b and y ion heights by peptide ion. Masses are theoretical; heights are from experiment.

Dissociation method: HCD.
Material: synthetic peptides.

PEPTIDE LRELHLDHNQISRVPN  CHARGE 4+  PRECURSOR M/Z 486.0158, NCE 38
572.315|100 [y5] 230.114|49 [y2] 507.778|48 [b8++]
564.799|47 [b9++] 877.489|45 [b7] 439.248|40 [b7++]
685.399|38 [y6] 376.868|34 [b9+++] 512.319|31 [b4]
649.378|27 [b5] 325.193|25 [b5++] 399.235|25 [b3]
538.294|19 [b13+++] 762.462|14 [b6] 628.828|13 [b10++]
419.555|12 [b10+++] 485.283|12 [y4] 338.854|9 [b8+++]
343.203|9 [y6++] 270.192|8 [b2] 813.458|7 [y7]
133.061|6 [y1] 381.735|5 [b6++] 329.182|4 [y3]
927.501|4 [y8] 532.783|3 [y9++] 590.297|2 [y10++]
728.886|2 [b12++] 1014.548|1 [b8]

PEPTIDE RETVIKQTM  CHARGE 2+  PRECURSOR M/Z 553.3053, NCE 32
727.446|100 [b6] 599.351|83 [b5] 428.256|52 [b7++]
251.106|32 [y2] 486.267|31 [b4] 478.780|30 [b8++]
855.505|26 [b7] 150.058|23 [y1] 507.260|8 [y4]
379.165|7 [y3] 410.733|5 [y7++] 387.199|4 [b3]

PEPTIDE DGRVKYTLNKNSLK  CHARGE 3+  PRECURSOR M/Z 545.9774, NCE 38
147.113|100 [y1] 556.320|50 [b5] 703.410|47 [y6]
461.272|30 [y4] 329.157|28 [b3] 360.195|24 [b6++]
816.494|23 [y7] 260.197|21 [y2] 589.367|18 [y5]
428.225|16 [b4] 719.383|15 [b6] 347.229|14 [y3]
688.868|13 [b12++] 588.330|12 [b10++] 410.719|11 [b7++]
820.431|11 [b7] 467.261|10 [b8++] 645.352|10 [b11++]
917.541|10 [y8] 933.515|9 [b8] 1047.558|9 [b9]
745.410|8 [b13++] 524.283|5 [b9++] 173.056|4 [b2]
459.274|4 [y8++]